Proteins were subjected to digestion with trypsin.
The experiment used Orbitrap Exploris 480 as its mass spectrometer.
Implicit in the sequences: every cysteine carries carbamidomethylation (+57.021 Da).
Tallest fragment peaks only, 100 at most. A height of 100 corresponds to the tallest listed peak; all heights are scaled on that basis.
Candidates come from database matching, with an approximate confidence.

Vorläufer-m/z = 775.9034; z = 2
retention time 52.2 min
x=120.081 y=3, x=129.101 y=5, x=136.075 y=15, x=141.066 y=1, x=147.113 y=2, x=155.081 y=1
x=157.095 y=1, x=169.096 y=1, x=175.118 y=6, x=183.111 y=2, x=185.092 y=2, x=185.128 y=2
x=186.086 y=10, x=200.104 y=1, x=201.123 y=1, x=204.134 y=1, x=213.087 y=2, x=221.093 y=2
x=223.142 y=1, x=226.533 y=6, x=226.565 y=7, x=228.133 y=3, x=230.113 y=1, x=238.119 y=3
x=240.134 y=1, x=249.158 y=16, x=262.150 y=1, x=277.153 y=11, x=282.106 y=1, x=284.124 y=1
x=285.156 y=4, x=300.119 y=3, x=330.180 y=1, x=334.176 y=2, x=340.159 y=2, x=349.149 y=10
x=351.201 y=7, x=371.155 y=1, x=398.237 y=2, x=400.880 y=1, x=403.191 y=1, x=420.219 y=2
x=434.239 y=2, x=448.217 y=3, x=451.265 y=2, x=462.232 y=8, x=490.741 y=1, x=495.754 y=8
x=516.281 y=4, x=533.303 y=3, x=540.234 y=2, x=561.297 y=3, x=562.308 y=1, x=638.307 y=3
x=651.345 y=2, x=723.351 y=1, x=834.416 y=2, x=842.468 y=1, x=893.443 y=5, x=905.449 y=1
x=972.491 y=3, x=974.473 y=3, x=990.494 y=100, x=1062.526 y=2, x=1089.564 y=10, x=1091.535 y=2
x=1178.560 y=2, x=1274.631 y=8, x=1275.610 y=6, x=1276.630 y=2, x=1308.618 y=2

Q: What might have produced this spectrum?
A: LYGQVPGGQAEYLR, 99%

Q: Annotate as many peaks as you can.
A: y1 175.118, y3 451.265, y5 651.345, y8 893.443, y9 990.494, y9 2+ 495.754, y10 1089.564, y12 1274.631, b2 277.153, b3 334.176, b4 462.232, b5 561.297, y3-NH3 434.239, y9-H2O 972.491, a2 249.158, a5 533.303, internal-PG 155.081, internal-GQ 186.086, internal-QA 200.104, internal-YG 221.093, internal-QV 228.133, internal-GQV 285.156, internal-PGGQ 340.159, internal-YGQ 349.149, internal-YGQV 448.217, internal-PGGQAE 540.234, imm. Y 136.075